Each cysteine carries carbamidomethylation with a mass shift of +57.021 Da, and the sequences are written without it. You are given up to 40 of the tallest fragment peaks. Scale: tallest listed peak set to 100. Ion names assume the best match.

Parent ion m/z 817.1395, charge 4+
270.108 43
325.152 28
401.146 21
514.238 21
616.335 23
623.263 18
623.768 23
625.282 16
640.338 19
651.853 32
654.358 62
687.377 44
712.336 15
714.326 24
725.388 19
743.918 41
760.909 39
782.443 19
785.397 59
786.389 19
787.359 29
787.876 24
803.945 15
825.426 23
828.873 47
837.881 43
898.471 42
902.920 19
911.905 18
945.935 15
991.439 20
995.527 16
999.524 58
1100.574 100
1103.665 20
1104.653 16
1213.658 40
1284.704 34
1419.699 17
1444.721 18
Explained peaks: b3 270.108, b4 401.146, b5 514.238, b12++ 623.263, b12++ isotope 623.768, y5 654.358, b14-H2O++ 714.326, y6 785.397, b16++ 787.359, y13-NH3++ 787.876, b17-H2O++ 828.873, b17++ 837.881, y7 898.471, b19++ 991.439, y8 999.524, y9 1100.574, y10 1213.658, y11 1284.704, y12 1444.721
Ranked matches:
1. DGPMIVHDEHGGVTAGTFCALTTLMHQLEK | 0.90
Modifications: only the fixed ones; Elemental formula: C140H221N39O45S3; Calculated monoisotopic mass: 3264.5366 Da; Source protein: Receptor-type tyrosine-protein phosphatase zeta (PTPRZ1, P23471); Protein's organism: Homo sapiens; Measured neutral mass: 3264.529 Da

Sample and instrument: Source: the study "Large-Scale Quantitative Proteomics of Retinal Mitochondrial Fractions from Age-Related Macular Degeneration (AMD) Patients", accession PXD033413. Derived from Homo sapiens. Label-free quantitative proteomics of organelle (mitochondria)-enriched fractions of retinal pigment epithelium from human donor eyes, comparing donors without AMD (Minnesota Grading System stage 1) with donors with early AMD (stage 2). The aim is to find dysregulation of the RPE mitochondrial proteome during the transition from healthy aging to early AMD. Conditions of this sample: material: retinal pigment epithelium, organelle-enriched fraction; clinical group: early AMD (Minnesota Grading System stage 2). For digestion, trypsin was used. Which instrument? Orbitrap Fusion Lumos.